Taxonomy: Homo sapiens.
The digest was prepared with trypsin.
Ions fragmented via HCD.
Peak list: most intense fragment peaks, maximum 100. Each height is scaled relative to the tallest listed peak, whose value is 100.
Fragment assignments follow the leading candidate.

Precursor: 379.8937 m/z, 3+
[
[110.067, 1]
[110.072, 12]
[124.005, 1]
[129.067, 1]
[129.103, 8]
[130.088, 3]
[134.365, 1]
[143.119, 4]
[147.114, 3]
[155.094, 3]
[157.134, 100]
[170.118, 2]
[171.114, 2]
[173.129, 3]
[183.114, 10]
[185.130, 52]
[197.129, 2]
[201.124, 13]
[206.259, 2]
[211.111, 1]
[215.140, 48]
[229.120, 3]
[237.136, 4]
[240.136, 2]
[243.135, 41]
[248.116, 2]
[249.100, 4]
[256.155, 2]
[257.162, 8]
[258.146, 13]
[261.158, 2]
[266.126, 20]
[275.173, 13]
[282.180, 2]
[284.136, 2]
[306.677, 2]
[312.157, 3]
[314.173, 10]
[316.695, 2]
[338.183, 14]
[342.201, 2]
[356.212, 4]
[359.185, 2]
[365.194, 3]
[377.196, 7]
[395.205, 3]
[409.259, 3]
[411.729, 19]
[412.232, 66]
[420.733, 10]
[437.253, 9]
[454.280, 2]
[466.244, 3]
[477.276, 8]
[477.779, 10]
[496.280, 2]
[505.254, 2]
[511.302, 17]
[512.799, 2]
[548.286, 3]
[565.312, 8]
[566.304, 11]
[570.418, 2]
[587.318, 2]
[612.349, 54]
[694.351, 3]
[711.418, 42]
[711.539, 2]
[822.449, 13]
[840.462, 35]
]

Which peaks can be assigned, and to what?
147.114: y1, 275.173: y2, 412.232: y3, 511.302: y4, 256.155: y4^2, 612.349: y5, 306.677: y5^2, 711.418: y6, 356.212: y6^2, 840.462: y7, 420.733: y7^2, 477.276: y8^2, 512.799: y9^2, 342.201: y9^3, 185.130: b2, 496.280: b9^2, 129.103: y1-18, 130.088: y1-17, 257.162: y2-18, 258.146: y2-17, 395.205: y3-17, 822.449: y7-18, 411.729: y7-18^2, 157.134: a2, 173.129: internal-VT-28, 183.114: internal-VT-18, 201.124: internal-VT, 215.140: internal-LE-28, 229.120: internal-EV, 237.136: internal-VH, 243.135: internal-LE, 266.126: internal-HQ, 314.173: internal-ALE, 338.183: internal-TVH, 365.194: internal-VHQ, 437.253: internal-VTVH, 466.244: internal-TVHQ, 110.072: immonium H, 477.779: y8^2 iso1

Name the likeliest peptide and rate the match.
LALEVTVHQK
Posterior probability: 99%
Also possible: none in contention